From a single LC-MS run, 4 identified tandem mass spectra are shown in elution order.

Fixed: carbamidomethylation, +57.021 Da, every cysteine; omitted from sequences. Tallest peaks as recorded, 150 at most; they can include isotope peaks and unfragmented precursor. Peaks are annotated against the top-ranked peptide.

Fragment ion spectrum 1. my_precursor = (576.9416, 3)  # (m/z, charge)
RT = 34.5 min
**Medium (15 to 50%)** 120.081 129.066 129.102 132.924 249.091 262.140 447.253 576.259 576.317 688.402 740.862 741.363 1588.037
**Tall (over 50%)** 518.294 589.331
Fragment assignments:
| m/z | ion |
|---|---|
| 262.140 | y2 |
| 447.253 | y4 |
| 518.294 | y5 |
| 589.331 | y6 |
| 688.402 | y7 |
| 740.862 | y14^2 |
| 249.091 | b2 |
| 129.102 | y1-H2O |
| 129.066 | int(AG) |
| 120.081 | immonium F |
| 741.363 | y14^2 isotope |
Best match: M[Oxidation]TGFSDKEEVAAGKDK
Conf.: 0.90
Intensity explained: 81%
Taxon: Chlamydomonas reinhardtii

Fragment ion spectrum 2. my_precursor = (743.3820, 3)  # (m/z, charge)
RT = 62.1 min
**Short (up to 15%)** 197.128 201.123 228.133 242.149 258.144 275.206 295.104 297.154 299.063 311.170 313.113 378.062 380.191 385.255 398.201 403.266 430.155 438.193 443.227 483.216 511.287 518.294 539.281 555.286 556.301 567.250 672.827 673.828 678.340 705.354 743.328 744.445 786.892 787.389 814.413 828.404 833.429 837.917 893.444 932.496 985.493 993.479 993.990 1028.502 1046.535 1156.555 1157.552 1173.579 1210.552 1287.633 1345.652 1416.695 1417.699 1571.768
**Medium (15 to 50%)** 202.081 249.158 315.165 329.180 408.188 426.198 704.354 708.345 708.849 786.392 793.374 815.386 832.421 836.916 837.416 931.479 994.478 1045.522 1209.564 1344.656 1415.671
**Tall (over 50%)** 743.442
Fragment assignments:
| m/z | ion |
|---|---|
| 275.206 | y2 |
| 403.266 | y3 |
| 518.294 | y4 |
| 704.354 | y6 |
| 832.421 | y7 |
| 931.479 | y8 |
| 1045.522 | y9 |
| 1173.579 | y10 |
| 1287.633 | y11 |
| 1344.656 | y12 |
| 672.827 | y12^2 |
| 1415.671 | y13 |
| 708.345 | y13^2 |
| 1571.768 | y15 |
| 786.392 | y15^2 |
| 836.916 | y16^2 |
| 893.444 | y17^2 |
| 242.149 | b3 |
| 329.180 | b4 |
| 443.227 | b5 |
| 556.301 | b6 |
| 385.255 | y3-H2O |
| 315.165 | y5-H2O^2 |
| 814.413 | y7-H2O |
| 815.386 | y7-NH3 |
| 1028.502 | y9-NH3 |
| 1156.555 | y10-NH3 |
| 828.404 | y16-NH3^2 |
| 985.493 | y19-NH3^2 |
| 311.170 | b4-H2O |
| 426.198 | b5-NH3 |
| 539.281 | b6-NH3 |
| 201.123 | int(IS) |
| 202.081 | int(SN) |
| 228.133 | int(NL) |
| 258.144 | int(GIS) |
| 430.155 | int(QGED) |
| 705.354 | y6 isotope |
| 708.849 | y13^2 isotope |
| 786.892 | y15^2 isotope |
| 787.389 | y15^2 2nd isotope |
| 833.429 | y7 isotope |
| 837.416 | y16^2 isotope |
| 837.917 | y16^2 2nd isotope |
| 1046.535 | y9 isotope |
| 1157.552 | y10-NH3 isotope |
| 1345.652 | y12 isotope |
Best match: AGISNLTGVAGNQNVQGEDQKK
Conf.: 0.99
Intensity explained: 64%
Taxon: Chlamydomonas reinhardtii

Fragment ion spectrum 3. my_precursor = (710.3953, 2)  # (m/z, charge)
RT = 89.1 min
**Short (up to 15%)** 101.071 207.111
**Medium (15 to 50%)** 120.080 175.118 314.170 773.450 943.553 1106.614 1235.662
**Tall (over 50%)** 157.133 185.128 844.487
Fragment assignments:
| m/z | ion |
|---|---|
| 175.118 | y1 |
| 773.450 | y6 |
| 844.487 | y7 |
| 943.553 | y8 |
| 1106.614 | y9 |
| 1235.662 | y10 |
| 185.128 | b2 |
| 314.170 | b3 |
| 157.133 | a2 |
Best match: ALEYVALEDLKR
Conf.: 0.99
Intensity explained: 90%
Taxon: Chlamydomonas reinhardtii

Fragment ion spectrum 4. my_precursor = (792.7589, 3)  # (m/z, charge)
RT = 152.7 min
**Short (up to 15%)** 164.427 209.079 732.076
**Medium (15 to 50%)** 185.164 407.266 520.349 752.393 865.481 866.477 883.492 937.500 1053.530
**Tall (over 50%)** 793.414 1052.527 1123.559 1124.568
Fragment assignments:
| m/z | ion |
|---|---|
| 407.266 | y3 |
| 520.349 | y4 |
| 937.500 | y8 |
| 1052.527 | y9 |
| 1123.559 | y10 |
| 883.492 | b9 |
| 865.481 | b9-H2O |
| 185.164 | a2 |
| 866.477 | b9-H2O isotope |
| 1053.530 | y9 isotope |
| 1124.568 | y10 isotope |
Best match: LVQEGALTALASVADSSQDLFLK
Conf.: 0.90
Intensity explained: 78%
Taxon: Chlamydomonas reinhardtii

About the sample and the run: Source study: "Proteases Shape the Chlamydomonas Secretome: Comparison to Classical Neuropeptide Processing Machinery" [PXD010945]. Derived from Chlamydomonas reinhardtii. Conditions of this sample: material: soluble secretome of mating gametes; extract: SDS-PAGE gel slice, tryptic digest. Protease: trypsin. The instrument in this experiment was Orbitrap Fusion.